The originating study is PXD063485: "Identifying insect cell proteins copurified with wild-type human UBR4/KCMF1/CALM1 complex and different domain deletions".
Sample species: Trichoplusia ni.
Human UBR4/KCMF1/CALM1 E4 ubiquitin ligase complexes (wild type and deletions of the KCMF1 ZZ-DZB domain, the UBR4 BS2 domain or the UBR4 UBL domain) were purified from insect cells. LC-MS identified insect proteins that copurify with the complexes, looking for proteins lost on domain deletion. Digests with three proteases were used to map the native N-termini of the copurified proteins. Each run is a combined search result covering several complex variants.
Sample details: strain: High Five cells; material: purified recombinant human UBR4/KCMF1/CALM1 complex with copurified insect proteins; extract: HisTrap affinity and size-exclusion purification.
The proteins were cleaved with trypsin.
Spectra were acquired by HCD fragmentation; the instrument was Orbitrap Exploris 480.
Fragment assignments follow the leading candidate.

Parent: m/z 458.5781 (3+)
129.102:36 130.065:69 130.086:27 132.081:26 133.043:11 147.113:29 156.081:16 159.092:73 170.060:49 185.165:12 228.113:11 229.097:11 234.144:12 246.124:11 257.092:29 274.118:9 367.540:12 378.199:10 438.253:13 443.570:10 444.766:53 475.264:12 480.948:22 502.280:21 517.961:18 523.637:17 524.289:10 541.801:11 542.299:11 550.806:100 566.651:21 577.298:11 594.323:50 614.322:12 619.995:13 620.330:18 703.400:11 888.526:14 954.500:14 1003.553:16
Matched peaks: {"y1-H2O": 129.102, "y1-NH3": 130.086, "y1": 147.113, "W immonium": 159.092, "y2": 234.144, "a2": 246.124, "b2": 274.118, "y11+++": 367.540, "y4": 378.199, "y9++": 444.766, "y10++": 502.280, "y11-H2O++": 541.801, "y11-NH3++": 542.299, "y11++": 550.806, "y12++": 594.323, "y9": 888.526, "y10": 1003.553}
Peptide: WSPDGLRLASGSK, 99%
Mods: none
Molecular formula: C60H96N18O19
Calculated monoisotopic mass: 1372.7099 Da
Bond coverage: 7 of 12
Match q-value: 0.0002
Protein match: WD repeat-containing protein 26 (LOC113497806, A0A7E5VZ16)
Residues: 268-280
Neutral mass: 1372.712 Da